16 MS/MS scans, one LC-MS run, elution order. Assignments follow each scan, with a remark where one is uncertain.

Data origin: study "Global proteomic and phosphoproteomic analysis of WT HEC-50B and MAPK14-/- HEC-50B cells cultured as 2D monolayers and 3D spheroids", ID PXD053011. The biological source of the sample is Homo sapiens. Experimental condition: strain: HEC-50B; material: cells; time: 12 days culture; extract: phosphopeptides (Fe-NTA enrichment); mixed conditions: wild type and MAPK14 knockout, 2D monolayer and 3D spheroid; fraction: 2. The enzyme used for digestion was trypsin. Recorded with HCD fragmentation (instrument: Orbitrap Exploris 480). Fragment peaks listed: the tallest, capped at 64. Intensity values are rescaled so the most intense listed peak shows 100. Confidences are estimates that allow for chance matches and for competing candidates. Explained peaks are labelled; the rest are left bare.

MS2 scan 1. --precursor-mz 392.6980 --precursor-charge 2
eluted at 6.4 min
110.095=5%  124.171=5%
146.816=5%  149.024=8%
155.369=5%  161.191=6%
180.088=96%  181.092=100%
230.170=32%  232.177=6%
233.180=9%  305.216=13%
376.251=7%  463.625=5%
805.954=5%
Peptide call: no peptide assigned

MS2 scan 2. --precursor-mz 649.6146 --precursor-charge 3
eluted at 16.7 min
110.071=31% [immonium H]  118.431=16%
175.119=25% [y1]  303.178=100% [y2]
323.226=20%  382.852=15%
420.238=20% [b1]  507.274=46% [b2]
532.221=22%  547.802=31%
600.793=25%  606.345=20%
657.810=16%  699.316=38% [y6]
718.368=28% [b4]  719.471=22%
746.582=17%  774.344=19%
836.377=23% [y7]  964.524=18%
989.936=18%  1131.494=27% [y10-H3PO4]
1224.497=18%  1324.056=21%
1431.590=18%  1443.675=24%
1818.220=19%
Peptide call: [TMTpro]-DSPNPS[Phospho]EHGHSDQR, probability 95%
Elemental formula: C69[13C]7H117N24[15N]2O32P | Error: -1.1 ppm | From protein: Unconventional myosin-X (MYO10, Q9HD67) | Species: Homo sapiens | Stretches of unproven order: P3-N4, P5-E7, G9-D12

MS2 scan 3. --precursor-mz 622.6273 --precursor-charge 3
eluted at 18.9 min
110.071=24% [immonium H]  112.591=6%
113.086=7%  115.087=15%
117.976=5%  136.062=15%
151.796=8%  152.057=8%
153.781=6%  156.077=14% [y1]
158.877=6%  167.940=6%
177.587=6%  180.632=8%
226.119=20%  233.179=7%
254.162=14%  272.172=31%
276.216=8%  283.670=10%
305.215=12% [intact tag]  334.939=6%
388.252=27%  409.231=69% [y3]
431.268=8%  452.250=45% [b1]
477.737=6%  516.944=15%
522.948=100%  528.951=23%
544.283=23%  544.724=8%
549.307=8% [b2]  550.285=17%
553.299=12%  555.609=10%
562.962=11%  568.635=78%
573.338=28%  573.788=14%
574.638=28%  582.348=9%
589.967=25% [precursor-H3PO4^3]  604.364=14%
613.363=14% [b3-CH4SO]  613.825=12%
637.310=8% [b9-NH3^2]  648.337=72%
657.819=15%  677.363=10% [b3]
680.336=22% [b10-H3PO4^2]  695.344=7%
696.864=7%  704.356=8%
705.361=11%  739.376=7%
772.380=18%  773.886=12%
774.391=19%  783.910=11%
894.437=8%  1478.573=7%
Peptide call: [TMTpro]-M[Oxidation]PQPSSGRES[Phospho]PRH, probability 30%

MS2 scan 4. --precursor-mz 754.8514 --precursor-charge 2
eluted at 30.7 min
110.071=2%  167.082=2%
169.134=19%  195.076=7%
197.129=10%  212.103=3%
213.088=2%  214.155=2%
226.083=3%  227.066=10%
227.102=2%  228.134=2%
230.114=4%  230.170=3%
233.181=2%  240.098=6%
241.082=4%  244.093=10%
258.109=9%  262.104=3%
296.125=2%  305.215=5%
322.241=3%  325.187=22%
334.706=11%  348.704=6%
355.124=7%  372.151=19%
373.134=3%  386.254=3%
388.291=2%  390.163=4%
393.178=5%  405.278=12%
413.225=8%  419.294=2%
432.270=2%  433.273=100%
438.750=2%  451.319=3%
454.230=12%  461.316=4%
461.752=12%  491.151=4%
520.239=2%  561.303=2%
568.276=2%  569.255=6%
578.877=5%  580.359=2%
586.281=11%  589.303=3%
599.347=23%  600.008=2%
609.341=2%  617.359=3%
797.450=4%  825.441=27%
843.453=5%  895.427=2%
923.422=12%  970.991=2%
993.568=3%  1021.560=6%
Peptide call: none found

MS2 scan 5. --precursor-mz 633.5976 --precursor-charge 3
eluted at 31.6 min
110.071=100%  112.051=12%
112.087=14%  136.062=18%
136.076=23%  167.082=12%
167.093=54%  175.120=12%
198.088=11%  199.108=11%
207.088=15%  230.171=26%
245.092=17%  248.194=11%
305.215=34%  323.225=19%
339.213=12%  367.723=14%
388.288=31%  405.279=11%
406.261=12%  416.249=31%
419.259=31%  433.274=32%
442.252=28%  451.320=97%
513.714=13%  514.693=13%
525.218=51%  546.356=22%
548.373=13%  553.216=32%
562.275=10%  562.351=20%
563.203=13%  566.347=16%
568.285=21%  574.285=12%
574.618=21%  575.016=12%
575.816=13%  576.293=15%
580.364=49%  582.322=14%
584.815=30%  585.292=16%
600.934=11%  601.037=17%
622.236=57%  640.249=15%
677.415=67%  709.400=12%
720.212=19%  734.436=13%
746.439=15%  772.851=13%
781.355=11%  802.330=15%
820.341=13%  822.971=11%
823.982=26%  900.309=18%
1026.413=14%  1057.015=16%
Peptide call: unidentified

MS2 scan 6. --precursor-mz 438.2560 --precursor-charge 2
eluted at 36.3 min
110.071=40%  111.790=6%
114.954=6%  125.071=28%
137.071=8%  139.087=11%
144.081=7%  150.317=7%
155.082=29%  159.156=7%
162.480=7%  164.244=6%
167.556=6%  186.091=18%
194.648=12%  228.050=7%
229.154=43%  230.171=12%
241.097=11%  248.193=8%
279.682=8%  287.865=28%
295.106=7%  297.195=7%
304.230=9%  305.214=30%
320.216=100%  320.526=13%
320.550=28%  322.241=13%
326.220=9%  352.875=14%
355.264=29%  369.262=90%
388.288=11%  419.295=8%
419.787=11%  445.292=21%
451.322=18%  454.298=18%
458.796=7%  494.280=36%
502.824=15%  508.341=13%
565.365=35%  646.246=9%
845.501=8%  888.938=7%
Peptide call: unassigned

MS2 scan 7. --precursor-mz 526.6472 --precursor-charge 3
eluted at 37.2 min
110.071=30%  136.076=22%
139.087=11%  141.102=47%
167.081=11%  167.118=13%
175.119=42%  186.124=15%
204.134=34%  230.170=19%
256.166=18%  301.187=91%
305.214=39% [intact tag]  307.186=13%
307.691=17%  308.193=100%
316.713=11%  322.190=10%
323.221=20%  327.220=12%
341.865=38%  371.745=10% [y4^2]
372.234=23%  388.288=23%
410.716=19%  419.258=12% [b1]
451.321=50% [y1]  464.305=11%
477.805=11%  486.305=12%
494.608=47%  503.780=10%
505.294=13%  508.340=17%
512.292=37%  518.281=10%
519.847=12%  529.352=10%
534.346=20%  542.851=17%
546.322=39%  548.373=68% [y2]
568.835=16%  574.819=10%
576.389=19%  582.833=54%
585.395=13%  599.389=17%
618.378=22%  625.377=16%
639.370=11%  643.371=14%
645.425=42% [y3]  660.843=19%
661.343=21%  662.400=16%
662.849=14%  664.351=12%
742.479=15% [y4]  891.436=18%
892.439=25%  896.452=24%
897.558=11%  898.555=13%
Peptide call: [TMTpro]-NNFRPPPK[TMTpro], probability 60%

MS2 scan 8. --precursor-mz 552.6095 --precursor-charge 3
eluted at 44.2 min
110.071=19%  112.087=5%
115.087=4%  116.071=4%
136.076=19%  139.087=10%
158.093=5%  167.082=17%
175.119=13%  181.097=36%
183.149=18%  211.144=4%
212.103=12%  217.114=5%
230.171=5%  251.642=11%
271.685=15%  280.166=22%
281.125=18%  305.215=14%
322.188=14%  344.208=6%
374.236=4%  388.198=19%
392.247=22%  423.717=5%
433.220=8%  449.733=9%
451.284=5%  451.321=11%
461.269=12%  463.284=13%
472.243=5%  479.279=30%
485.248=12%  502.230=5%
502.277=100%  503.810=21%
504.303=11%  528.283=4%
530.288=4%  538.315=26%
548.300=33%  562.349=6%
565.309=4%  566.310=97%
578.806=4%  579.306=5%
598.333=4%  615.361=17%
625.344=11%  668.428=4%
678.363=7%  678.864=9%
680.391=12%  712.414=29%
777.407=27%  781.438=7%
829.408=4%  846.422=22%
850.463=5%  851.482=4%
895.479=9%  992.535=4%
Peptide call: none found

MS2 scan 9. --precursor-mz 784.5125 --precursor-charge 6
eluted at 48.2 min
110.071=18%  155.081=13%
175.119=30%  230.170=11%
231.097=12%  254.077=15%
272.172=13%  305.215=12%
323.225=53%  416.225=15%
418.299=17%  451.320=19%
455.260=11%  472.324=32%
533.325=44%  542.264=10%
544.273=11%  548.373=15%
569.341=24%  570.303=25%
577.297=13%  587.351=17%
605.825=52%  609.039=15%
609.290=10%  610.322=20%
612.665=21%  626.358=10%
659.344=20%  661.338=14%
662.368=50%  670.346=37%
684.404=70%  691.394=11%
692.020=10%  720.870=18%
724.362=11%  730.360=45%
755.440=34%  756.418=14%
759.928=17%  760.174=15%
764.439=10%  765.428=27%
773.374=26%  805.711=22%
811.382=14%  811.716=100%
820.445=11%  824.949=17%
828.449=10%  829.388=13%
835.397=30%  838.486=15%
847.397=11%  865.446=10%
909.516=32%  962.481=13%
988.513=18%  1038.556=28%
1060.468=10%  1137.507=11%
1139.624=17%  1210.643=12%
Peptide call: none found

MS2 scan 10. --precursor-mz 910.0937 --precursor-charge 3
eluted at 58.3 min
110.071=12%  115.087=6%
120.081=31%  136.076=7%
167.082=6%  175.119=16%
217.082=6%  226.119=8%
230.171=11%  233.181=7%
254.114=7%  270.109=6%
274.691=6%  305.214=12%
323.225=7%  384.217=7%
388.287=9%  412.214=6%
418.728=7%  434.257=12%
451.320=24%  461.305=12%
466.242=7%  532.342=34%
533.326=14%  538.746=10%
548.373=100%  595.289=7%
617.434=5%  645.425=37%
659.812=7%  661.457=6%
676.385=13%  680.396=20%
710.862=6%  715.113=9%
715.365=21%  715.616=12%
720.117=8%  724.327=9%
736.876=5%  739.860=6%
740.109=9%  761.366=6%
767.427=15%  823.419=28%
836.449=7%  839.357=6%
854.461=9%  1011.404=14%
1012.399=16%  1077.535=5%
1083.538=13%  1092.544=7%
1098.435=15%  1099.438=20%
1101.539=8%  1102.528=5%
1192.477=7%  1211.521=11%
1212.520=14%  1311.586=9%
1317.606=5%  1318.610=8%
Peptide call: no confident match

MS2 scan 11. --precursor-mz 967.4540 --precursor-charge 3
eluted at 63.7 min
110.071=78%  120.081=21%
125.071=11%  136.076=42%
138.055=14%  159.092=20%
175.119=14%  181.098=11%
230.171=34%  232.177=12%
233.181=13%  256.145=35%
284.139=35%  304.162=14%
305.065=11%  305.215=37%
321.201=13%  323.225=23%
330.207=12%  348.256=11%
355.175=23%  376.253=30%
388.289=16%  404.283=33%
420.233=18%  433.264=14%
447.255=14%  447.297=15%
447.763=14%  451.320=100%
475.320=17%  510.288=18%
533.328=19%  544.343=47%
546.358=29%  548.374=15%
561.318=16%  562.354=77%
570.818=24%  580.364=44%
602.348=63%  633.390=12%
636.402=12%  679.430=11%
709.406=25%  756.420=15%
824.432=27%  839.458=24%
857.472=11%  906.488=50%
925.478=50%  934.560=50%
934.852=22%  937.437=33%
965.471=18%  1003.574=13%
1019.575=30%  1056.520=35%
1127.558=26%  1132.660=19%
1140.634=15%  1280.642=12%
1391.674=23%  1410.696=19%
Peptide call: no reliable match

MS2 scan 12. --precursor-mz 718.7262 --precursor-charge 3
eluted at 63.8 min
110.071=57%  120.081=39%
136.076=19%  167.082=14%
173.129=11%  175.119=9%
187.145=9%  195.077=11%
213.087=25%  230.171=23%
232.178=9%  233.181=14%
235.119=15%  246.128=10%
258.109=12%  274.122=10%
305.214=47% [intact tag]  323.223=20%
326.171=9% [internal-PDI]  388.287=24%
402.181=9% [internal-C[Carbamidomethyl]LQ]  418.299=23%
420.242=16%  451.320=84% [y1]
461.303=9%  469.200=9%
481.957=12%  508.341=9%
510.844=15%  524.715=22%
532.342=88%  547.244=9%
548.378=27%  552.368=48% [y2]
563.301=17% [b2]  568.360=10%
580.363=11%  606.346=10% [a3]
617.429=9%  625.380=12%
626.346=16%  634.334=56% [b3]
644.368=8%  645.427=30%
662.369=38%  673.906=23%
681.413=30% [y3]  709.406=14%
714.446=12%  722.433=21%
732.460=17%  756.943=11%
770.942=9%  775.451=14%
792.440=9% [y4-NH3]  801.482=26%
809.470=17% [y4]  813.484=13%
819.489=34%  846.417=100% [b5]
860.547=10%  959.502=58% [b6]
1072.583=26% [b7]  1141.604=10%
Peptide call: [TMTpro]-EEAPDILC[Carbamidomethyl]LQETK[TMTpro], probability 99%
Elemental formula: C81[13C]14H158N18[15N]4O31S | Error: +1.5 ppm | From protein: DNA repair nuclease/redox regulator APEX1 (APEX1, P27695) | Species: Homo sapiens | Stretches of unproven order: E1-E2, P4-D5, C8-L9

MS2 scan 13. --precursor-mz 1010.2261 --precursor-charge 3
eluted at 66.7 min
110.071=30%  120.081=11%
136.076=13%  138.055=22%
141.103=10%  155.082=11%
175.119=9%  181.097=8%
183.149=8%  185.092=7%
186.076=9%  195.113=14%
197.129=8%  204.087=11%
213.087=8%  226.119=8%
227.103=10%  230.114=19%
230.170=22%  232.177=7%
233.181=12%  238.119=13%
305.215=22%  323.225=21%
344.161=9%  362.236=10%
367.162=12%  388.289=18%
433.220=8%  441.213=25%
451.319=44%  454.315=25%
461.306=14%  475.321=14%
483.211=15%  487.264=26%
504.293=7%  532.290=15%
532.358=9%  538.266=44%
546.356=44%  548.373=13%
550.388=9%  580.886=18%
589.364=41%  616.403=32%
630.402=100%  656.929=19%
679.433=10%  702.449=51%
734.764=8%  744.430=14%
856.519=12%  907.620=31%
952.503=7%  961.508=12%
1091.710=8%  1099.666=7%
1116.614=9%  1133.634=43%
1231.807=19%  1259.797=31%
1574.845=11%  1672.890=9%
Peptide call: unidentified

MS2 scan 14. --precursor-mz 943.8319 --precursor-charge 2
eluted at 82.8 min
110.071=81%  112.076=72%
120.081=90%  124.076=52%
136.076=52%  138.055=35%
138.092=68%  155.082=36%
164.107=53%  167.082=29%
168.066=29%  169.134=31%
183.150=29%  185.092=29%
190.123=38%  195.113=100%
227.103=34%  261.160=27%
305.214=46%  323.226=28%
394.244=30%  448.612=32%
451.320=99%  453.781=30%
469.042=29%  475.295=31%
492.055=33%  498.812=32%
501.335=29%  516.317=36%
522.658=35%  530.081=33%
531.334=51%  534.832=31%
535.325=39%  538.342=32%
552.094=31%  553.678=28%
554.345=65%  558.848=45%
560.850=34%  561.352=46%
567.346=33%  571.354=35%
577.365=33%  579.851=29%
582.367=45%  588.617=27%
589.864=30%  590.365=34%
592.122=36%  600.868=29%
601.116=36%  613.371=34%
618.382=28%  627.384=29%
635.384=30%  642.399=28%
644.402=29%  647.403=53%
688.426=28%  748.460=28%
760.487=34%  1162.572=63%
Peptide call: not identified

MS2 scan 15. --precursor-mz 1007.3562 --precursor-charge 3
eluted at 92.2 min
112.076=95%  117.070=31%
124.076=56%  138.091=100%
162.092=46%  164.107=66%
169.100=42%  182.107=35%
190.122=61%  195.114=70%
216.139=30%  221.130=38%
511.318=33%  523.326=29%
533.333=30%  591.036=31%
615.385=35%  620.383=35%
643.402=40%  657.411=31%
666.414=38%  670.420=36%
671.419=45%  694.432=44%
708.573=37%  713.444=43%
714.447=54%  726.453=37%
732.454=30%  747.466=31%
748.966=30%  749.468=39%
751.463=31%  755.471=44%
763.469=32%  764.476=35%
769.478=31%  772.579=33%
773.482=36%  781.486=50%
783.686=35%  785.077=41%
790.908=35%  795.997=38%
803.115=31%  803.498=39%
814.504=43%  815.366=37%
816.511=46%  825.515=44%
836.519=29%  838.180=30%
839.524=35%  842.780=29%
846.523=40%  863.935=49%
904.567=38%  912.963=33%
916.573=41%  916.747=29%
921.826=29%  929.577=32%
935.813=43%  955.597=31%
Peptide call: unidentified

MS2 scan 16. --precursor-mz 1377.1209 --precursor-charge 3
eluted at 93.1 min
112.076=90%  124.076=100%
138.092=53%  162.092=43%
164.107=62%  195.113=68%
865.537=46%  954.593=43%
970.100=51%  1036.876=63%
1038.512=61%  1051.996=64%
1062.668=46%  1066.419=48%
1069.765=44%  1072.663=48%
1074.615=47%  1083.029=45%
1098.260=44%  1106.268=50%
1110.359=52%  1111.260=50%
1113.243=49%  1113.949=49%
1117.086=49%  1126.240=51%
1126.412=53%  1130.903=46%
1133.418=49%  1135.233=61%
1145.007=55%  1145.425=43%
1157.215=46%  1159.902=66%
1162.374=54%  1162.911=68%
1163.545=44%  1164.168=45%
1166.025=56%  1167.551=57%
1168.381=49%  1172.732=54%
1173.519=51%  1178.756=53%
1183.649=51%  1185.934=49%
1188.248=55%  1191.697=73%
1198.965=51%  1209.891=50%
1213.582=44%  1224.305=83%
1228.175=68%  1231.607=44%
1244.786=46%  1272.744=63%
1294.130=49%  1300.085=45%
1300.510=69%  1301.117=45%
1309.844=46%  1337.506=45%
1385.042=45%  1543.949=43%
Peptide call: no peptide assigned